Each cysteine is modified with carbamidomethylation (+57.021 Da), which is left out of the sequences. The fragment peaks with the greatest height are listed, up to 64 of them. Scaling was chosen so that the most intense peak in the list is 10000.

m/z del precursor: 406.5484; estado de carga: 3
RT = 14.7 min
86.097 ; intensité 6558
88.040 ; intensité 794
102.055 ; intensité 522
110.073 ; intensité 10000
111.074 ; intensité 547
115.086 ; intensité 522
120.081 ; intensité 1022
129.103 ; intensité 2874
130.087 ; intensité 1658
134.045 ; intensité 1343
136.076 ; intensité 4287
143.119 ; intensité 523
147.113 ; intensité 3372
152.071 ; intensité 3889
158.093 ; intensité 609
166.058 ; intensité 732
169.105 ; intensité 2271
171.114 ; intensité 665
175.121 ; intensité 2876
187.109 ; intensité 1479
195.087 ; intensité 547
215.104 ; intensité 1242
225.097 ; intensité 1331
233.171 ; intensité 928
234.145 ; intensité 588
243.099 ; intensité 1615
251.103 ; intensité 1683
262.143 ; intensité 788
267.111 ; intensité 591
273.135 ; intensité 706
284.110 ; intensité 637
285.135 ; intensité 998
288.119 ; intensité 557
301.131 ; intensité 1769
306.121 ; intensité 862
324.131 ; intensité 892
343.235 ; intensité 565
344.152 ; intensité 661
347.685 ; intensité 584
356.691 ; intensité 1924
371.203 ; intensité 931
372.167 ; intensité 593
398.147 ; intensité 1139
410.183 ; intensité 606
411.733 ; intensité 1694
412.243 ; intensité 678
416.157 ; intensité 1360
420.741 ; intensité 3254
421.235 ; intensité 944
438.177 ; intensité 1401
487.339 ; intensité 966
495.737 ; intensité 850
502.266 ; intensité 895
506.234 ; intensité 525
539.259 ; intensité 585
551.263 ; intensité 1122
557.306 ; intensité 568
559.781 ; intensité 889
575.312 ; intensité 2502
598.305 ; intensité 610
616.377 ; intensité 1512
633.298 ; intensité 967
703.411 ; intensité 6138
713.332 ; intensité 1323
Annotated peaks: 147.113: y1 +K, 487.339: y4 +AIR, 616.377: y5 +E, 703.411: y6 +S, 420.741: y7^2+ +H, 502.266: y8^2+ +Y, 559.781: y9^2+ +D, 215.104: b2 +VD, 129.103: y1-H2O, 130.087: y1-NH3, 411.733: y7-H2O^2+, 551.263: y9-NH3^2+, 187.109: a2, 225.097: int HS, 273.135: int YH-CO, 288.119: int SEA, 301.131: int YH, 416.157: int DYH, 86.097: imm(L/I), 88.040: imm(D), 102.055: imm(E), 110.073: imm(H), 136.076: imm(Y)
Possible identities:
1. VDYHSEAIRK, 0.99
Modifications: none; Molecular formula: C53H84N16O17; Error: +2.7 ppm; Share of listed intensity explained: 56%; Backbone bonds with an ion: 7 of 9; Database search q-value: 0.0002; Protein: Immunoglobulin A1 protease (iga, Q97QP7); Species: Streptococcus pneumoniae; Neutral mass: 1216.623 Da; Residues whose order the peaks leave open: A7-R9

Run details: Organisms in this study: Streptococcus pneumoniae TIGR4 and Streptococcus pneumoniae D39. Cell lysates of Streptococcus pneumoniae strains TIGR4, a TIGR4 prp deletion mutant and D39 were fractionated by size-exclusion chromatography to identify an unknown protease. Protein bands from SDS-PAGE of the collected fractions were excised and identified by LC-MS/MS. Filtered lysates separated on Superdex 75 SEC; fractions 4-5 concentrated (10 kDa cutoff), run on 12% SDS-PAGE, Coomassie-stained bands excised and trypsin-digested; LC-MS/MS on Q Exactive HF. The sample: strain: TIGR4; genotype: wild type; material: cell lysate; extract: size-exclusion fractions 4-5, >10 kDa, SDS-PAGE band. Proteins were subjected to digestion with trypsin. Instrument used: Q Exactive HF.